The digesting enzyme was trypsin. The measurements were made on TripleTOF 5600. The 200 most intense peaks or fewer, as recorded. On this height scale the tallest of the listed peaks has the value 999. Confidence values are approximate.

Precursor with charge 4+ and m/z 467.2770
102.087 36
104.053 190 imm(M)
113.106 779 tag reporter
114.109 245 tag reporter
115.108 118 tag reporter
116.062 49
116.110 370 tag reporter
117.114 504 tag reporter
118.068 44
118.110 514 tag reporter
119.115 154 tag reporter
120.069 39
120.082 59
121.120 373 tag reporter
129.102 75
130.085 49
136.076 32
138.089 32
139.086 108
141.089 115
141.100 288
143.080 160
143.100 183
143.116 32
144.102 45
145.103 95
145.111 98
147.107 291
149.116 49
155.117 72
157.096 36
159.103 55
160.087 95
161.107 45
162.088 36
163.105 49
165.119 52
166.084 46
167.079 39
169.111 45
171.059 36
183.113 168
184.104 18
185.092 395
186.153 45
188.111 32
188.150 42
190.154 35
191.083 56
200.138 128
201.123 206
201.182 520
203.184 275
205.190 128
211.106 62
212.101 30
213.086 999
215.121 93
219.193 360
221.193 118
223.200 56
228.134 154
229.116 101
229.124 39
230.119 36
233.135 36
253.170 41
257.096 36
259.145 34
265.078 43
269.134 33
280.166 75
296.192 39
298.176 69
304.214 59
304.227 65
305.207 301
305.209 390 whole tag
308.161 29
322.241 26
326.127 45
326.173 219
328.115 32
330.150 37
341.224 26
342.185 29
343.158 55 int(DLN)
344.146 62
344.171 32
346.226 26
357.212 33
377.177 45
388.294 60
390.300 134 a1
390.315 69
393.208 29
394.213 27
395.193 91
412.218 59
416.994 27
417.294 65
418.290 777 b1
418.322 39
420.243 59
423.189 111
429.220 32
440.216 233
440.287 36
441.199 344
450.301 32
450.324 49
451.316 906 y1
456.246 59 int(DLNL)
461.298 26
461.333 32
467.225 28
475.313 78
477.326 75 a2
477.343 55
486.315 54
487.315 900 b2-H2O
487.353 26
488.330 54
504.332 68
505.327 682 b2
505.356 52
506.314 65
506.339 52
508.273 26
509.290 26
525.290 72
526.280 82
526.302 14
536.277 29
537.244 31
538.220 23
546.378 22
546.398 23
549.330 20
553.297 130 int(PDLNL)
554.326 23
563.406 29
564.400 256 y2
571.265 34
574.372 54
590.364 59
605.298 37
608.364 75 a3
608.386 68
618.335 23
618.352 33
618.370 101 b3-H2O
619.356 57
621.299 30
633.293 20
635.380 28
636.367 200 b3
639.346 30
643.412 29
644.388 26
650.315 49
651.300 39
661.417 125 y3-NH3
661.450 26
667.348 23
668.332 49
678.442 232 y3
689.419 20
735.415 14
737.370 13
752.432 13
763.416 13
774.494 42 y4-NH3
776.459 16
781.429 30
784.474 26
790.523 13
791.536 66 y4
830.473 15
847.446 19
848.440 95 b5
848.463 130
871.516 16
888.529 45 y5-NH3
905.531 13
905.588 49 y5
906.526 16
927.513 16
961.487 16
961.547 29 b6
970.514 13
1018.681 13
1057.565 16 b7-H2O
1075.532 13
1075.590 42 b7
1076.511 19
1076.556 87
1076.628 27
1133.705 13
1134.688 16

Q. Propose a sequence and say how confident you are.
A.
  (itraq8)-ISMPDLNLNLK(itraq8) - 99%

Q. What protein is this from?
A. AHNAK nucleoprotein (Ahnak, E9Q616), residues 2947 to 2957.

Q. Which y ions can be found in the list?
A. y1, y2, y3, y4 and y5.

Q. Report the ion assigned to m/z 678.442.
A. m/z 678.442, ion y3, the last 3 residues (NLK), charge 1+.

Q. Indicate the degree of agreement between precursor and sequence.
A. That is an error of -6.3 ppm, since the calculated m/z is 467.2799.